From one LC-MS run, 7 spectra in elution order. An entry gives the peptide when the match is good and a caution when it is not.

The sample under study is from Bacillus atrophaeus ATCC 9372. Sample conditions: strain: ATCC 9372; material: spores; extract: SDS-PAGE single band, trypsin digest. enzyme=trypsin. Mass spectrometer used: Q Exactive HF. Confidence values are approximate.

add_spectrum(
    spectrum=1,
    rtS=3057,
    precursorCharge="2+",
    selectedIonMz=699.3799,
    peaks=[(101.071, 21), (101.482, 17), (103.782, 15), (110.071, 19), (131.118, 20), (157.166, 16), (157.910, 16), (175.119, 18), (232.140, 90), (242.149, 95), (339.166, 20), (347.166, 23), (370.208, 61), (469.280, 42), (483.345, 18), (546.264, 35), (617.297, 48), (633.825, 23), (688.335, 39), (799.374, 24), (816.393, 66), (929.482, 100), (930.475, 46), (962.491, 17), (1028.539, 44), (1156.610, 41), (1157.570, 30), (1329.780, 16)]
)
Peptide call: IQQVIQAAAQN(deam)GR
P(correct): 99%
Formula: C58H100N20O20
Monoisotopic mass: 1396.7423 Da
Explained intensity: 73%
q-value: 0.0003
Ion assignments: y1+ +R 175.119, y2+ +G 232.140, y3+ +N(deam) 347.166, y5+ +AQ 546.264, y6+ +A 617.297, y7+ +A 688.335, y8+ +Q 816.393, y9+ +I 929.482, y10+ +V 1028.539, y11+ +Q 1156.610, b2+ +IQ 242.149, b3+ +Q 370.208, b4+ +V 469.280, y8-NH3+ 799.374, imm(Q) 101.071

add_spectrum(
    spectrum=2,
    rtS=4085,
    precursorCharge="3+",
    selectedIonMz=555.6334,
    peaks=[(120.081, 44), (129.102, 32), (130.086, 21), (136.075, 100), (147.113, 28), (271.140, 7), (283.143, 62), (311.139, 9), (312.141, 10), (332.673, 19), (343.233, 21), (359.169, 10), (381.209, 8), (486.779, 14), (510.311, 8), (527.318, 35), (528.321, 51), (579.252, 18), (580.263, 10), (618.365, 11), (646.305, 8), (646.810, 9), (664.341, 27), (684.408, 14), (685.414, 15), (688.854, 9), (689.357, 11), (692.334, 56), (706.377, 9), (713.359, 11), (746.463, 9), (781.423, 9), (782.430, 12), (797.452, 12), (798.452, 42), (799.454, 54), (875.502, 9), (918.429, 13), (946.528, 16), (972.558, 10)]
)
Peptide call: SDRYGLPEKMNLIK at M+1
P(correct): 99%
Formula: C73H122N20O22S
Monoisotopic mass: 1662.8763 Da
Explained intensity: 44%
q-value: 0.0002
Ion assignments: y1+ +K 147.113, y5+ 618.365, y6+ +K 746.463, y7+ +E 875.502, y8+ +P 972.558, y8++ 486.779, b3+ +SDR 359.169, b5+ +YG 579.252, b6+ +L 692.334, b8+ +PE 918.429, b11++ +KMN 646.305, y1-H2O+ 129.102, y1-NH3+ 130.086, a6+ 664.341, internal PEKMNL 713.359, imm(Y) 136.075, b11++ isotope 646.810

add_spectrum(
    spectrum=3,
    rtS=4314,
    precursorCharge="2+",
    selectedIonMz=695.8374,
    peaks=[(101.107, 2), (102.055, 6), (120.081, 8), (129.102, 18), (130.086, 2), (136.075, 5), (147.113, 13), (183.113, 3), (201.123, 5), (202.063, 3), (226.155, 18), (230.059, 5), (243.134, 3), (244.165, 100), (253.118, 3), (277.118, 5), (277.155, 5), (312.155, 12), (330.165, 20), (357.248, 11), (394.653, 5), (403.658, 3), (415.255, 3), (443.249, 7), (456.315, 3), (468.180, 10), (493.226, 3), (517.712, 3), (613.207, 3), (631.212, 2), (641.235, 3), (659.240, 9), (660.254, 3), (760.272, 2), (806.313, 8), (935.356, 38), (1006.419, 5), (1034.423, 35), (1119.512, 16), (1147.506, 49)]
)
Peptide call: M(ox)QE(-h2o)NGTFEVLPK
P(correct): 45%
Not ruled out: M(ox)QENGT(-h2o)FEVLPK, 35%; anything else, 20%
The fragments leave the site open.
Ion assignments for the leading candidate: y1+ +K 147.113, y2+ +P 244.165, y3+ +L 357.248, y4+ +V 456.315, b6+ 659.240, b7+ +F 806.313, b8+ +E 935.356, b9+ +V 1034.423, b10+ +L 1147.506, y1-H2O+ 129.102, y1-NH3+ 130.086, y2-H2O+ 226.155, b6-H2O+ 641.235, a10+ 1119.512, internal FE 277.118, imm(K) 101.107, imm(E) 102.055, imm(F) 120.081

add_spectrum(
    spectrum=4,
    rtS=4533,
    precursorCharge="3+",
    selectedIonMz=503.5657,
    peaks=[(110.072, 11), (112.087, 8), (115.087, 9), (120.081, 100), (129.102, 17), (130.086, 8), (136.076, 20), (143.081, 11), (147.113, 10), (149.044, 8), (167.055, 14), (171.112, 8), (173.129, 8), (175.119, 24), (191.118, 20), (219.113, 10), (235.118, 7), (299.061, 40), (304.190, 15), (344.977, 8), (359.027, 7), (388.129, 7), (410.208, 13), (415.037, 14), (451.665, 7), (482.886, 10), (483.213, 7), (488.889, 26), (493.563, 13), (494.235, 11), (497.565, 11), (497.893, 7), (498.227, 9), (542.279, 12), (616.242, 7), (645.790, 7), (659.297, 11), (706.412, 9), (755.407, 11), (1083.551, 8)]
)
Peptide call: FATSDLNDLYRR with a calcium ion in place of two protons (+37.947 Da); the site is not settled
P(correct): 40%
Not ruled out: anything else, 60%
Ion assignments: y1+ +R 175.119, y4++ +LYR 304.190, y7++ +LND(ca) 494.235, y10++ +TSD 645.790, b2+ +FA 219.113, a2+ 191.118, prec-H2O+++ 497.565, prec-NH3+++ 497.893, imm(R-NH3) 112.087, imm(F) 120.081, imm(Y) 136.076, prec-NH3+++ isotope 498.227

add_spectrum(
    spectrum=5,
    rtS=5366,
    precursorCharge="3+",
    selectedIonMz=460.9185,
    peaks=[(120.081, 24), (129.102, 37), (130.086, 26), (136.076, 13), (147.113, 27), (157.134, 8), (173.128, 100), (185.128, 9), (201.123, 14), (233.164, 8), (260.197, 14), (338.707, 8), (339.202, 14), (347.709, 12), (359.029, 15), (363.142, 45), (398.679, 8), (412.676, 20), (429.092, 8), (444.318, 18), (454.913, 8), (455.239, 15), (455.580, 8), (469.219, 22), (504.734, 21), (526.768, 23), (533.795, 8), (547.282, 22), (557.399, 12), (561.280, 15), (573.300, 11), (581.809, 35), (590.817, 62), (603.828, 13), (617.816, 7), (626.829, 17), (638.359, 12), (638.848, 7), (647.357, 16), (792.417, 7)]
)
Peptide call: SLNKEDVLAILK plus a calcium ion in place of two protons (+37.947 Da), site not determined
P(correct): 90%
Ion assignments: y1+ +K 147.113, y2+ +L 260.197, y4+ +AI 444.318, y5+ +L 557.399, y9++ 533.795, y10++ +N 590.817, y11++ +L 647.357, b2+ +SL 201.123, b6++ 363.142, b7++ +V 412.676, b8++ +L 469.219, b9++ +A 504.734, b10++ +I 561.280, b11++ +L 617.816, y1-H2O+ 129.102, y1-NH3+ 130.086, y10-H2O++ 581.809, y11-H2O++ 638.359, y11-NH3++ 638.848, a2+ 173.128, prec-H2O+++ 454.913, prec-NH3+++ 455.239, internal LA-CO 157.134, internal LA 185.128

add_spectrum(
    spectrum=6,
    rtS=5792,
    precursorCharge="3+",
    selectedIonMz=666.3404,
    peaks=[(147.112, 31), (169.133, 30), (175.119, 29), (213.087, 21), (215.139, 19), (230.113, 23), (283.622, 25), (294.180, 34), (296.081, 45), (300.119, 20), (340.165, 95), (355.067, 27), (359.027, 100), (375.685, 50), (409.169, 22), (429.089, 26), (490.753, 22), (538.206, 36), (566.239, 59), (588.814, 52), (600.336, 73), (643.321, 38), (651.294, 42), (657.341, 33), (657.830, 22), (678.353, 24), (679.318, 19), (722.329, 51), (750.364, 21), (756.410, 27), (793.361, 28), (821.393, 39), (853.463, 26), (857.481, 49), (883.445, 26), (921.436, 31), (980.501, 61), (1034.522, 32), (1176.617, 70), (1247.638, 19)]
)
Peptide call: M(ox)GHIE(-h2o)LAAPVSHIWYFK
P(correct): 85%
Not ruled out: anything else, 15%
Formula: C96H137N23O22S
Monoisotopic mass: 1996.0029 Da
Explained intensity: 44%
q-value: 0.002
Ion assignments: y1+ +K 147.112, y2+ +F 294.180, y4+ +WY 643.321, y5+ +I 756.410, y7+ +SH 980.501, y7++ 490.753, y9+ +PV 1176.617, y9++ 588.814, y10+ +A 1247.638, b5+ 566.239, b5++ 283.622, b6+ +L 679.318, b6++ 340.165, b7+ +A 750.364, b7++ 375.685, b8+ +A 821.393

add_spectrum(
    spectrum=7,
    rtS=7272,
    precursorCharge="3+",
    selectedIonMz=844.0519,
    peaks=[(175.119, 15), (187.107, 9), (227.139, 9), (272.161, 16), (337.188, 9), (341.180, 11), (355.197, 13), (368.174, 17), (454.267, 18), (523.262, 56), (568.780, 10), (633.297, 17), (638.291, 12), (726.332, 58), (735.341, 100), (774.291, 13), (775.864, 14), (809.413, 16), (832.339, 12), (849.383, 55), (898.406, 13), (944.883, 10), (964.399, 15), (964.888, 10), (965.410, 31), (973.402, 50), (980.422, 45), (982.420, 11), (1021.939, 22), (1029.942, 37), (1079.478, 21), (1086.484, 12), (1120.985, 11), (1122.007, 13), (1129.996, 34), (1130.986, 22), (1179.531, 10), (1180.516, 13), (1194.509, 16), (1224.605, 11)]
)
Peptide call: TAVSLLGLLDDEADVMNPDANYR and a calcium ion in place of two protons (+37.947 Da), position not fixed by the fragments
P(correct): 90%
Ion assignments: y1+ +R 175.119, y4+ +ANY 523.262, y5+ +D 638.291, y6+ +P 735.341, y6++ 368.174, y7+ +N 849.383, y8+ +M 980.422, y9+ +V 1079.478, y10+ +D 1194.509, y13++ +D(ca)EA 774.291, y16++ +LLD 944.883, y17++ +G 973.402, y18++ +L 1029.942, y19++ +L 1086.484, y20++ +S 1129.996, y21++ +V 1179.531, b3+ +TAV 272.161, y17-H2O++ 964.399, y17-NH3++ 964.888, y20-H2O++ 1120.985, b4-H2O+ 341.180, b5-H2O+ 454.267, internal VS 187.107